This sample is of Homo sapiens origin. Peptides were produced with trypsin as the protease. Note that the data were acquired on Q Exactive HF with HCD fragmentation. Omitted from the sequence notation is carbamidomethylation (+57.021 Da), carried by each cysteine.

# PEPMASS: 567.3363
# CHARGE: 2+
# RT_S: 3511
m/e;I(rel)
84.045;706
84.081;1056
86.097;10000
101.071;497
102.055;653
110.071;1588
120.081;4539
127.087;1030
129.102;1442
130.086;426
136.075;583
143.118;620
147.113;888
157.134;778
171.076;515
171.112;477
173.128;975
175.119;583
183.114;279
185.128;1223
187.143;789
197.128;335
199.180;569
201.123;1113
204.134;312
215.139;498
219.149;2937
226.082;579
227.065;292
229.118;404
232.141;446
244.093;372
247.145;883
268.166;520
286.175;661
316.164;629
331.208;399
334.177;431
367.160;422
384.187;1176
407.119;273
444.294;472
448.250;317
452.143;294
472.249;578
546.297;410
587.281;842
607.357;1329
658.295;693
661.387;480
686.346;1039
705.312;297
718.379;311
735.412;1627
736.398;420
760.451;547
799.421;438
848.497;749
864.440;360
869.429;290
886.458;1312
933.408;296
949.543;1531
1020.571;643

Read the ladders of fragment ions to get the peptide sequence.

The 2+ precursor ion, m/z 567.3363, has neutral mass 1132.658 Da.

The y series goes from the C-terminus, and its starting value is water plus a proton (19.018):
y1 175.119: +156.101 = R
y2 232.141: +57.022 = G
y3 331.208: +99.067 = V
y4 444.294: +113.086 = L/I
y5 607.357: +163.063 = Y
y6 735.412: +128.055 = Q
y7 848.497: +113.085 = L/I
y8 949.543: +101.046 = T
y9 1020.571: +71.028 = A
Beyond the last y ion, up to the whole peptide (MH+): 113.09 = L/I

The b series is read from the N-terminus and starts from a proton (1.007):
b2 185.128: +184.121 = a gap consistent with A + L/I
b3 286.175: +101.047 = T

With a calculated mass of 1132.660 Da, IATLQYIVGR is the matched peptide. The mass differences alone cannot distinguish L from I.

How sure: 99%
Annotation: 86.097 imm(L/I), 735.412 y6, 949.543 y8, 607.357 y5, 185.128 b2, 157.134 a2, 848.497 y7, 84.045 imm(Q-NH3), 286.175 b3, 1020.571 y9, 175.119 y1, 136.075 imm(Y), 268.166 b3-H2O, 101.071 imm(Q), 444.294 y4, 232.141 y2, 331.208 y3, 718.379 y6-NH3